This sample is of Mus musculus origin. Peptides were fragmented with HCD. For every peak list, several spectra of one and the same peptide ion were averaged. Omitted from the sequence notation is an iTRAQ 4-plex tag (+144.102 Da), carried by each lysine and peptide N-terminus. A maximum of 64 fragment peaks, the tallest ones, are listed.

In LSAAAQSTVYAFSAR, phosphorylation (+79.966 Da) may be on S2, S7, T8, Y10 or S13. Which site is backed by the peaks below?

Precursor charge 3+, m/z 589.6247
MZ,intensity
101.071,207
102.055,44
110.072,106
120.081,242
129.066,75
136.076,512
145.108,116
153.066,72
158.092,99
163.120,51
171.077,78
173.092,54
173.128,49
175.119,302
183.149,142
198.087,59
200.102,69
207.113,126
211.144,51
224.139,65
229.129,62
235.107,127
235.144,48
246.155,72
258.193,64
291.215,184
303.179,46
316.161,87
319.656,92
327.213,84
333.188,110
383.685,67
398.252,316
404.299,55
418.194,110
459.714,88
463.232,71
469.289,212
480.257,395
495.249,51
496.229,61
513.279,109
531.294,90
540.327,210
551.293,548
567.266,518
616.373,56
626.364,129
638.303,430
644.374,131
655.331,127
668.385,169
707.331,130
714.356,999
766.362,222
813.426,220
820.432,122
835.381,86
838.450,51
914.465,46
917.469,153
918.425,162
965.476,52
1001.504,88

Supporting ion data: b4 at 567.266, b5 at 638.303 and b6 at 766.362. Fit: S2, not S7. There is a fit between b4 at 567.266, b5 at 638.303 and b6 at 766.362 and S2, and none between b4 at 567.266, b5 at 638.303 and b6 at 766.362 and T8. The observation of b4 at 567.266, b5 at 638.303 and y6 at 714.356 is consistent with S2 and inconsistent with Y10. Site = S2; peptide = LS[+79.9663]AAAQSTVYAFSAR.

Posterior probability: 99%
Assigned peaks:
101.071  immonium Q
120.081  immonium F
136.076  immonium Y
145.108  whole tag
158.092  y1-NH3
175.119  y1
200.102  AQ internal
207.113  YA-CO internal
229.129  y2-NH3
235.107  YA internal
246.155  y2
258.193  b1
316.161  y3-NH3
327.213  b2-H3PO4
333.188  y3
398.252  b3-H3PO4
463.232  y4-NH3
469.289  b4-H3PO4
480.257  y4
496.229  b3
540.327  b5-H3PO4
551.293  y5
567.266  b4
638.303  b5
668.385  b6-H3PO4
714.356  y6
766.362  b6
813.426  y7
835.381  b7-H2O
914.465  y8
1001.504  y9